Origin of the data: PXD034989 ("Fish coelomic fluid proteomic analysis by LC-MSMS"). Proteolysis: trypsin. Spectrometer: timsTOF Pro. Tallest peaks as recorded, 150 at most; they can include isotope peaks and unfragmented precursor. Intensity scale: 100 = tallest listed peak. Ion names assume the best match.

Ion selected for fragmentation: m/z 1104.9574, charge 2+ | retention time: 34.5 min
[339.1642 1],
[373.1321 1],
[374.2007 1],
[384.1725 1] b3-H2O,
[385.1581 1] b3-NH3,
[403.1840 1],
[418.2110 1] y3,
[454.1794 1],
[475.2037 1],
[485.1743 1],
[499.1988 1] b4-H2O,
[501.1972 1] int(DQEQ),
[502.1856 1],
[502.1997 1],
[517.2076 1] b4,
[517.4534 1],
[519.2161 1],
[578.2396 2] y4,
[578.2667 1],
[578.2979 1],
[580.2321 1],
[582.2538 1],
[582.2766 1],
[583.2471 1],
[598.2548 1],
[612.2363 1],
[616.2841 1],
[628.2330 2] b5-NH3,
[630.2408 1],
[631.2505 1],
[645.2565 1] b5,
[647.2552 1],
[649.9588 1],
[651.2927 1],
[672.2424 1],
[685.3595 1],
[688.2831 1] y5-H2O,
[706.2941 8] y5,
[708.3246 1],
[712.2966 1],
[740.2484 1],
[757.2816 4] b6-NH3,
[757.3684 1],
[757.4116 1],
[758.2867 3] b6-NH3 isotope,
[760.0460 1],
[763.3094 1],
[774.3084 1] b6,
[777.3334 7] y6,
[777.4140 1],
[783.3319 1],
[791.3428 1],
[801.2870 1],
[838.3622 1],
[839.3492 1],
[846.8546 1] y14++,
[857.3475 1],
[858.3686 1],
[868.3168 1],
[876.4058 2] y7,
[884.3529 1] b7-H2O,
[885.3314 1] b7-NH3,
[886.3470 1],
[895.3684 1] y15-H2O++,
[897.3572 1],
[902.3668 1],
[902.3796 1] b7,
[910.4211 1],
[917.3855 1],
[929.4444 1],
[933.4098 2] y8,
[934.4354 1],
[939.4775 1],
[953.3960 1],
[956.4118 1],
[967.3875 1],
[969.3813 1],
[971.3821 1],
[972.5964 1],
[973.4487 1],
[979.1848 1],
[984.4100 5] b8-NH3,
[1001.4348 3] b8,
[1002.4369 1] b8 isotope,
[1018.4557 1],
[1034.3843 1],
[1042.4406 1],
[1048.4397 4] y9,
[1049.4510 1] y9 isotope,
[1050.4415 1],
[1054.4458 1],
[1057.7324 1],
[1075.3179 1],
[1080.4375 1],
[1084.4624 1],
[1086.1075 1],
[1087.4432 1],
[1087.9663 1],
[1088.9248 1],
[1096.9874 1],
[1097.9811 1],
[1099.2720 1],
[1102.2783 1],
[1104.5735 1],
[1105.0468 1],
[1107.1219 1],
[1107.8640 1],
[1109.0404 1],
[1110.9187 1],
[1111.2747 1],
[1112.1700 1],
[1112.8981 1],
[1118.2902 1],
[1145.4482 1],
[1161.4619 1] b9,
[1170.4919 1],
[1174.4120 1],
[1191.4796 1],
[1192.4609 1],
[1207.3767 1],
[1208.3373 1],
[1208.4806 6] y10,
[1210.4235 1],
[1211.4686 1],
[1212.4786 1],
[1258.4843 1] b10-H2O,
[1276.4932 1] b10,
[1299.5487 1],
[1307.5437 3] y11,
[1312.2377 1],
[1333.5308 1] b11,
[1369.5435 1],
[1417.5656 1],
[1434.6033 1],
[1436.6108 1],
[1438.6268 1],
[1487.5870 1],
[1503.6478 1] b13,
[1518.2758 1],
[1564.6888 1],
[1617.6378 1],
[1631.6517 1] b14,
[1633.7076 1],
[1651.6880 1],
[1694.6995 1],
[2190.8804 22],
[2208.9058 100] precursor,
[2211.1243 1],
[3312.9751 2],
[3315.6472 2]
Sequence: QC[Carbamidomethyl]IDQEQVC[Carbamidomethyl]DGVAQC[Carbamidomethyl]QDR, probability 0.99
Modified residues: carbamidomethylation on C2, carbamidomethylation on C9 and carbamidomethylation on C15; Elemental formula: C84H137N29O35S3; Mass error: +0.4 ppm; Matched intensity: 69%; Cleavages seen: 12 of 17; Measured neutral mass: 2207.900 Da; Stretches of unproven order: Q1-D4, Q16-R18